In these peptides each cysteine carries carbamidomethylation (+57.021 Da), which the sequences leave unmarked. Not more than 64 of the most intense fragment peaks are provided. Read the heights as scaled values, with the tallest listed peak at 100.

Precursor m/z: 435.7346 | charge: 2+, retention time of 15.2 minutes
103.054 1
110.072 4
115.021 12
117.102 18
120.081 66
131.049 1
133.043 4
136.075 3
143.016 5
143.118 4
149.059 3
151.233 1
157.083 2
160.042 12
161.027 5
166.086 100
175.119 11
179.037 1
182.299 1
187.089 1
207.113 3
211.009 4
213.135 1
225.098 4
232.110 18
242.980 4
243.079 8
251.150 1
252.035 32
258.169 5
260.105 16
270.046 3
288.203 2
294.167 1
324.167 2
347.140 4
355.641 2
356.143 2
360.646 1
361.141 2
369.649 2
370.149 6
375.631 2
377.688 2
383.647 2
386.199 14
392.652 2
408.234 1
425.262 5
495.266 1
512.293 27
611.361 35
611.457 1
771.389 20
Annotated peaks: 175.12 -> y1 +R; 288.20 -> y2 +L; 425.26 -> y3 +H; 512.29 -> y4 +S; 611.36 -> y5 +V; 771.39 -> y6 +C; 386.20 -> y6^2; 260.11 -> b2 +VC; 408.23 -> y3-17; 495.27 -> y4-17; 377.69 -> y6-17^2; 232.11 -> a2; 324.17 -> internal-VSH; 347.14 -> internal-CVS; 110.07 -> Imm-H; 133.04 -> Imm-C(cam)
Candidate: VCVSHLR - 99%
PTMs: only the fixed ones
Formula: C36H63N13O10S
Monoisotopic mass: 869.4542 Da
Intensity explained: 34%
Bonds covered: 6 of 6
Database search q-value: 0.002
Residues the ladder does not order: none

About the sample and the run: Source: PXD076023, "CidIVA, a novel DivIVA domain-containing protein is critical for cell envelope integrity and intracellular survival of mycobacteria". Sample details: organism: Mycobacterium smegmatis; material: cell lysate immunoprecipitate; treatment: anti-FLAG pull-down; time: 12 h growth. Proteolysis was carried out with trypsin. Acquisition details: instrument orbitrap, fragmentation HCD.